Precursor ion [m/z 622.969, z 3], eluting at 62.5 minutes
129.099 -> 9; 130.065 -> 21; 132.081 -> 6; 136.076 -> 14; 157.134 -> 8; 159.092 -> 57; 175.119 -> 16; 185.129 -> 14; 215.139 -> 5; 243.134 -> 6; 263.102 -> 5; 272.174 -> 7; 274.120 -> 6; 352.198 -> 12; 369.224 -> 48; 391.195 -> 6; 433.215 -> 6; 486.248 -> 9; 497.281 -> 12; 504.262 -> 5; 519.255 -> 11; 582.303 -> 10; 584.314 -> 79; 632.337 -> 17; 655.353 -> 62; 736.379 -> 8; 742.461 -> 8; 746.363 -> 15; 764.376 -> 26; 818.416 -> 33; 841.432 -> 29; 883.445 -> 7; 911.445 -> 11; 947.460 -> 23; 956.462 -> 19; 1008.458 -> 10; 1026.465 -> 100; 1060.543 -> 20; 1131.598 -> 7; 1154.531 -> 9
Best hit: EFRAPYFDWASQPPR
Match confidence: confident
Mods: none | Formula: C88H119N23O23 | Monoisotopic mass: 1865.8849 Da | Explained intensity: 72% | Source protein: tyrosinase (SMACR_01459, A0A8S8ZTB1) | Residues: 217-231 | Protein's organism: Sordaria macrospora | Residues whose order the peaks leave open: E1-R3, P5-Y6
Peaks accounted for:
129.099 -> 9 "?"; 130.065 -> 21 "?"; 132.081 -> 6 "?"; 136.076 -> 14 "imm. Y"; 157.134 -> 8 "?"; 159.092 -> 57 "imm. W"; 175.119 -> 16 "y1"; 185.129 -> 14 "?"; 215.139 -> 5 "?"; 243.134 -> 6 "?"; 263.102 -> 5 "internal FD"; 272.174 -> 7 "y2"; 274.120 -> 6 "?"; 352.198 -> 12 "y3-NH3"; 369.224 -> 48 "y3"; 391.195 -> 6 "?"; 433.215 -> 6 "b3"; 486.248 -> 9 "b4-H2O"; 497.281 -> 12 "y4"; 504.262 -> 5 "b4"; 519.255 -> 11 "?"; 582.303 -> 10 "?"; 584.314 -> 79 "y5"; 632.337 -> 17 "?"; 655.353 -> 62 "y6"; 736.379 -> 8 "a6"; 742.461 -> 8 "?"; 746.363 -> 15 "b6-H2O"; 764.376 -> 26 "b6"; 818.416 -> 33 "?"; 841.432 -> 29 "y7"; 883.445 -> 7 "a7"; 911.445 -> 11 "b7"; 947.460 -> 23 "?"; 956.462 -> 19 "y8"; 1008.458 -> 10 "b8-H2O"; 1026.465 -> 100 "b8"; 1060.543 -> 20 "?"; 1131.598 -> 7 "?"; 1154.531 -> 9 "?"

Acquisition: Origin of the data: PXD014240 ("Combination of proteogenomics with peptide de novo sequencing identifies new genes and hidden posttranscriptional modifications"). organism=Sordaria macrospora. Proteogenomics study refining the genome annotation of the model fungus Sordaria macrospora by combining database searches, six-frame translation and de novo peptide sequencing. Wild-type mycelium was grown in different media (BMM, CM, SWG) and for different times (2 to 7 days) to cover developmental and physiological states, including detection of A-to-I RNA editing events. The sample: strain: R19027 (wild type); genotype: wild type; genome: PRJNA391581; material: mycelium; time: 7 days; medium: BMM liquid medium; method: trypsin digestion, pH 8. The digestion used trypsin.